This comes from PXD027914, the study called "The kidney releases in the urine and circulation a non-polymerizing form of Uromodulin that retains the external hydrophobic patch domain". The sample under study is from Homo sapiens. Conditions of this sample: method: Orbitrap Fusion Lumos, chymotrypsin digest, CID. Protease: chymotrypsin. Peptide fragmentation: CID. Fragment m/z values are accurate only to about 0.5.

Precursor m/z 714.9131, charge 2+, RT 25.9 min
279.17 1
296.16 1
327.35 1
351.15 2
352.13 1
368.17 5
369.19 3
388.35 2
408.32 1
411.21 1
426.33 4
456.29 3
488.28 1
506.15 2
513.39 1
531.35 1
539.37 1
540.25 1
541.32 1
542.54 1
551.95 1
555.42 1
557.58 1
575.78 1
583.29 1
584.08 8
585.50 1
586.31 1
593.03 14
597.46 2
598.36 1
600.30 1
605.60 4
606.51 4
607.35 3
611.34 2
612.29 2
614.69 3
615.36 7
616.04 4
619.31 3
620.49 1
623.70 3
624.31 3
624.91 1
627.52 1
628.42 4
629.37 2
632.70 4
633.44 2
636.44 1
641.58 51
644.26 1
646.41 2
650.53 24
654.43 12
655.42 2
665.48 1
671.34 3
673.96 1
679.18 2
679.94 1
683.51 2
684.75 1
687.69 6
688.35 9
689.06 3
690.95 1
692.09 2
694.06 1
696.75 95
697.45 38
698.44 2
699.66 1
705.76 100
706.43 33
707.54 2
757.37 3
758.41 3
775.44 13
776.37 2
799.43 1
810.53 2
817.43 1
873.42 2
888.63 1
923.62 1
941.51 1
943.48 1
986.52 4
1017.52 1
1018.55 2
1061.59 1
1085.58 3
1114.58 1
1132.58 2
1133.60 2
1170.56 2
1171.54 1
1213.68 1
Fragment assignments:
mz,ion
619.31,y5
775.44,y6
388.35,y6(2+)
616.04,y10(2+)
426.33,b4
654.43,b6
641.58,b11(2+)
757.37,y6-H2O
758.41,y6-NH3
873.42,y7-NH3
986.52,y8-NH3
1085.58,y9-NH3
705.76,prec-H2O(2+)
655.42,b6+i
776.37,y6+i
Candidate: VVKVIDRLSRDE
Confidence in the match: 99%
Next best: none close
PTMs: none | Chemical formula: C61H109N19O20 | Monoisotopic mass: 1427.8096 Da | Intensity explained: 36% | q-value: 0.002 | Protein: Collagen alpha-1(VI) chain (COL6A1, P12109) | Residues: 638-649 | Neutral mass: 1427.812 Da | Peptide ends: one end was not made by the enzyme